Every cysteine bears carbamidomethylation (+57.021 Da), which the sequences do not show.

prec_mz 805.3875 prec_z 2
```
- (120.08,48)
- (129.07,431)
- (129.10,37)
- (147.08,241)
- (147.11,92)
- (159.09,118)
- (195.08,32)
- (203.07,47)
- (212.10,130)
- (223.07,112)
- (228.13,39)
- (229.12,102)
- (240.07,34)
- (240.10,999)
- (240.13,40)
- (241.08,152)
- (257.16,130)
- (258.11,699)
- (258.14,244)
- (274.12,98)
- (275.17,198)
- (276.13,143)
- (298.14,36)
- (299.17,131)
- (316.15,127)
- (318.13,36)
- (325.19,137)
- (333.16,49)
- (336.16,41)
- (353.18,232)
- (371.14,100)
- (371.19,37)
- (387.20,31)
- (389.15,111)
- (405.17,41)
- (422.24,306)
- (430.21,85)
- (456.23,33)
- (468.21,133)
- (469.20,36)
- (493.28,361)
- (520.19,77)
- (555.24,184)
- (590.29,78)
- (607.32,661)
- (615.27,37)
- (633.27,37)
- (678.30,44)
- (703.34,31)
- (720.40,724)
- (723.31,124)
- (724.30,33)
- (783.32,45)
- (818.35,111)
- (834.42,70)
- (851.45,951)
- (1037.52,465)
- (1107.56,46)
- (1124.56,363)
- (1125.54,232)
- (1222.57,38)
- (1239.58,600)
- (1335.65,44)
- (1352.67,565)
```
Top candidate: EQLDSWMLNAFQK - very strong
Precursor mass error: -0.1 ppm | Bonds covered: 11 of 12 | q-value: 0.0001 | Neutral mass: 1608.760 Da
Peak identities:
```
- (120.08,48) (imm F)
- (129.07,431) (?)
- (129.10,37) (y1-H2O)
- (147.08,241) (?)
- (147.11,92) (y1)
- (159.09,118) (imm W)
- (195.08,32) (?)
- (203.07,47) (DS internal)
- (212.10,130) (?)
- (223.07,112) (?)
- (228.13,39) (LN internal)
- (229.12,102) (LD internal)
- (240.07,34) (?)
- (240.10,999) (b2-H2O)
- (240.13,40) (?)
- (241.08,152) (b2-NH3)
- (257.16,130) (y2-H2O)
- (258.11,699) (b2)
- (258.14,244) (y2-NH3)
- (274.12,98) (SW internal)
- (275.17,198) (y2)
- (276.13,143) (FQ internal)
- (298.14,36) (LDS-H2O internal)
- (299.17,131) (LNA internal)
- (316.15,127) (LDS internal)
- (318.13,36) (WM internal)
- (325.19,137) (?)
- (333.16,49) (NAF internal)
- (336.16,41) (?)
- (353.18,232) (b3-H2O)
- (371.14,100) (DSW-H2O internal)
- (371.19,37) (b3)
- (387.20,31) (?)
- (389.15,111) (DSW internal)
- (405.17,41) (?)
- (422.24,306) (y3)
- (430.21,85) (MLNA internal)
- (456.23,33) (?)
- (468.21,133) (b4-H2O)
- (469.20,36) (?)
- (493.28,361) (y4)
- (520.19,77) (DSWM internal)
- (555.24,184) (b5-H2O)
- (590.29,78) (y5-NH3)
- (607.32,661) (y5)
- (615.27,37) (?)
- (633.27,37) (?)
- (678.30,44) (?)
- (703.34,31) (?)
- (720.40,724) (y6)
- (723.31,124) (?)
- (724.30,33) (?)
- (783.32,45) (?)
- (818.35,111) (?)
- (834.42,70) (y7-NH3)
- (851.45,951) (y7)
- (1037.52,465) (y8)
- (1107.56,46) (?)
- (1124.56,363) (y9)
- (1125.54,232) (?)
- (1222.57,38) (?)
- (1239.58,600) (y10)
- (1335.65,44) (y11-NH3)
- (1352.67,565) (y11)
```

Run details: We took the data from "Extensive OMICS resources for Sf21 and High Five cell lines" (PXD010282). Organisms in this study: Spodoptera frugiperda and Trichoplusia ni. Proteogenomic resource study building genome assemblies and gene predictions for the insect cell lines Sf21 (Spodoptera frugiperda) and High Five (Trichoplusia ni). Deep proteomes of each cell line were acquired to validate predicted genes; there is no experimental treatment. Enzyme: trypsin. Fragments with a clear isotope pattern were recalculated as singly charged ions.